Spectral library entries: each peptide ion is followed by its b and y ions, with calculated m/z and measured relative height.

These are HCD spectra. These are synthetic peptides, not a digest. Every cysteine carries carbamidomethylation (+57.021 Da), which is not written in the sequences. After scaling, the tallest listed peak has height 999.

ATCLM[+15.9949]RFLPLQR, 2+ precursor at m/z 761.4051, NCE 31
173.09/57 <b2>
175.12/999 <y1>
303.18/84 <y2>
333.12/132 <b3>
465.29/88 <y7^2>
513.31/619 <y4>
626.40/149 <y5>
773.47/299 <y6>
1009.50/251 <b8>
1219.63/72 <b10>
1347.69/129 <b11>

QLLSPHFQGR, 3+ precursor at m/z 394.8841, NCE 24
175.12/38 <y1>
232.14/42 <y2>
242.15/34 <b2>
254.14/9 <y4^2>
322.67/941 <y5^2>
360.20/182 <y3>
371.19/999 <y6^2>
414.71/619 <y7^2>
471.25/378 <y8^2>
507.27/624 <y4>
527.79/51 <y9^2>
644.33/153 <y5>
676.38/9 <b6>
741.38/141 <y6>
828.41/31 <y7>

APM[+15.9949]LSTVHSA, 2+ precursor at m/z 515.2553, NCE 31
169.10/114 <b2>
177.09/103 <y2>
314.15/315 <y3>
316.13/97 <b3>
413.21/69 <y4>
427.22/95 <b8^2>
429.22/46 <b4>
431.21/44 <y8^2>
470.73/318 <b9^2>
479.74/999 <y9^2>
514.26/79 <y5>
516.25/17 <b5>
601.29/318 <y6>
714.38/297 <y7>
716.36/38 <b7>
853.42/14 <b8>
861.41/243 <y8>
958.47/23 <y9>

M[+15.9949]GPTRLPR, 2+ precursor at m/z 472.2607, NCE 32
175.12/999 <y1>
205.06/154 <b2>
271.18/118 <y4^2>
272.17/389 <y2>
280.14/76 <b5^2>
302.12/83 <b3>
370.23/195 <y6^2>
385.26/312 <y3>
398.74/517 <y7^2>
559.27/137 <b5>
672.35/188 <b6>
769.40/212 <b7>

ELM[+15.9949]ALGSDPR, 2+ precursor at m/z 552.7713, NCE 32
175.12/51 <y1>
243.13/42 <b2>
272.17/999 <y2>
387.20/21 <y3>
390.17/77 <b3>
431.71/25 <y8^2>
461.21/71 <b4>
474.23/41 <y4>
531.25/522 <y5>
574.29/16 <b5>
644.34/227 <y6>
715.37/276 <y7>
862.41/121 <y8>